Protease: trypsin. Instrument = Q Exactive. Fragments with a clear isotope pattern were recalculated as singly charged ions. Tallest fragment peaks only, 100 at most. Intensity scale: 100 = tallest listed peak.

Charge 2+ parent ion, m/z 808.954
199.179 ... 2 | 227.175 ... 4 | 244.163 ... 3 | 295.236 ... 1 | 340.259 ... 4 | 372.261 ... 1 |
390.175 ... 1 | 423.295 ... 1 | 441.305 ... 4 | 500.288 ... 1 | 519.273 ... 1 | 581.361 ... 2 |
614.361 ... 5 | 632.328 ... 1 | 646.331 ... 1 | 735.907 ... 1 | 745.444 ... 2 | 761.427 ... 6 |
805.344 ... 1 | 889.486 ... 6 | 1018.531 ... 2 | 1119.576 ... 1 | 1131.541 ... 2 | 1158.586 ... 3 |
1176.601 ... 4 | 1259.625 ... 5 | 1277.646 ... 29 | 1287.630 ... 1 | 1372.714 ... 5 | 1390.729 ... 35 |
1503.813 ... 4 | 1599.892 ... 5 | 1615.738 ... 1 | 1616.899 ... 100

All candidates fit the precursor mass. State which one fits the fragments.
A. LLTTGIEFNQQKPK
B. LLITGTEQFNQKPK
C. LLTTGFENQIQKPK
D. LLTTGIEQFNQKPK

B, peptide LLITGTEQFNQKPK. b and y ions matched to peaks: 8 for A, 15 for B, 6 for C and 10 for D.

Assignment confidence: very strong
Marked peaks: 199.179 is a2, 227.175 is b2, 244.163 is y2, 340.259 is b3, 372.261 is y3, 390.175 is internal-QFN, 423.295 is b4-18, 441.305 is b4, 581.361 is b6-18, 614.361 is y5, 735.907 is b13(2+), 761.427 is y6, 889.486 is y7, 1018.531 is y8, 1119.576 is y9, 1158.586 is y10-18, 1176.601 is y10, 1259.625 is y11-18, 1277.646 is y11, 1372.714 is y12-18, 1390.729 is y12, 1503.813 is y13, 1616.899 is precursor